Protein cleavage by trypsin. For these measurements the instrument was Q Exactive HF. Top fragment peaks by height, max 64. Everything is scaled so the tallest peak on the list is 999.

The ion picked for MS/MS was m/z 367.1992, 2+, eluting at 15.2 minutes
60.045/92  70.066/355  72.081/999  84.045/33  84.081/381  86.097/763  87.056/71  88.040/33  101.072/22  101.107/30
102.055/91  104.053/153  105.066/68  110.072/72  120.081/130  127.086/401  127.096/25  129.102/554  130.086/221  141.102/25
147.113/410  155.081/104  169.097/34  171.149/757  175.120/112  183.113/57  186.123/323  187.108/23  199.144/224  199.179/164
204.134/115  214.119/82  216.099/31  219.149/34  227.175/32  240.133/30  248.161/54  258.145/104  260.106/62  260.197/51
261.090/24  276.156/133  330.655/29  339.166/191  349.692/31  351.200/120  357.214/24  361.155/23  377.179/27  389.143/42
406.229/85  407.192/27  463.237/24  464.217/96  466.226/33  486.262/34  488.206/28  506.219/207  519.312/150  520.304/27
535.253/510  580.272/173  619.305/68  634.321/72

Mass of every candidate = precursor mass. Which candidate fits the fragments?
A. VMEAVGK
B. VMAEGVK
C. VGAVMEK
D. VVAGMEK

Candidate D, VVAGMEK.

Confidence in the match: almost certain, 99%
Fragment annotation: immonium V 72.081; immonium E-H2O 84.045; immonium K-NH3 84.081; immonium K 101.107; immonium E 102.055; immonium M 104.053; y1-H2O+ 129.102; y1-NH3+ 130.086; y1+ 147.113; a2+ 171.149; b2+ 199.144; y2-H2O+ 258.145; AGM internal 260.106; y2+ 276.156; y3+ 407.192; y4+ 464.217; y5+ 535.253; y6+ 634.321